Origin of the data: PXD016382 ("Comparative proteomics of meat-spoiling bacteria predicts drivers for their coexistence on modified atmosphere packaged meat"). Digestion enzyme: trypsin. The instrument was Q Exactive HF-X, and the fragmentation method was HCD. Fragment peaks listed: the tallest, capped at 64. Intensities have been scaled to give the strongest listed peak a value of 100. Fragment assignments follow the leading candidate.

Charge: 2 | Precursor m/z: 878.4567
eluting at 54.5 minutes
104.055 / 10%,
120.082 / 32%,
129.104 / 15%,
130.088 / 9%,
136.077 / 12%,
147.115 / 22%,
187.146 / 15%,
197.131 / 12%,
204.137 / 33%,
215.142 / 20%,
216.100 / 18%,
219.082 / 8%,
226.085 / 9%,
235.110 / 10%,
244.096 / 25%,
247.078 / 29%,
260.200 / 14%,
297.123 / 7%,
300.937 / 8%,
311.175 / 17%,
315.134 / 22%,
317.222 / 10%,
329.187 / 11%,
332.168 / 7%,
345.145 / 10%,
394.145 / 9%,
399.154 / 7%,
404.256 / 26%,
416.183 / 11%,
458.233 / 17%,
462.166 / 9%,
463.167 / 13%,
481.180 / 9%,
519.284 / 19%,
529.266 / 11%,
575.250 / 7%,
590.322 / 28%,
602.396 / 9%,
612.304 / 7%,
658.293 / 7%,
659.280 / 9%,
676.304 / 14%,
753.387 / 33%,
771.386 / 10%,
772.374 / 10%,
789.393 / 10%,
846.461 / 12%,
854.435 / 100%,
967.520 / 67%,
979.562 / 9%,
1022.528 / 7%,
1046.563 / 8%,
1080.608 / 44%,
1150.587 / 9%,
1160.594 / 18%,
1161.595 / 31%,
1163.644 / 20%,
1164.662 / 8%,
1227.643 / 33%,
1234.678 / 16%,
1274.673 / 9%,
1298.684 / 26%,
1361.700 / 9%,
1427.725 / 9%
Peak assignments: 147.115 -> y1 +K | 204.137 -> y2 +G | 317.222 -> y3 +L | 404.256 -> y4 +S | 519.284 -> y5 +D | 590.322 -> y6 +A | 753.387 -> y7 +Y | 854.435 -> y8 +T | 967.520 -> y9 +I | 1080.608 -> y10 +L | 1227.643 -> y11 +M(ox) | 1298.684 -> y12 +A | 1427.725 -> y13 +E | 771.386 -> y14^2 +N | 215.142 -> b2 +LT | 329.187 -> b3 +N | 458.233 -> b4 +E | 529.266 -> b5 +A | 676.304 -> b6 +M(ox) | 789.393 -> b7 +L | 129.104 -> y1-18 | 130.088 -> y1-17 | 1163.644 -> y11-64 | 1234.678 -> y12-64 | 197.131 -> b2-18 | 311.175 -> b3-18 | 612.304 -> b6-64 | 658.293 -> b6-18 | 659.280 -> b6-17 | 187.146 -> a2 | 846.461 -> p-64^2 | 216.100 -> internal TN | 219.082 -> internal AM(ox) | 226.085 -> internal NE-18 | 235.110 -> internal YA | 244.096 -> internal NE | 297.123 -> internal NEA-18 | 315.134 -> internal NEA | 332.168 -> internal AM(ox)L | 345.145 -> internal TNE | 416.183 -> internal TNEA | 104.055 -> immonium M | 136.077 -> immonium Y
Interpretation: LTNEAM(ox)LITYADSLGK [almost certain, 99%]
Chemical formula: C76H126N18O27S; Precursor mass error: +13.0 ppm; Neutral mass: 1754.899 Da; Order taken from the database: L1-T2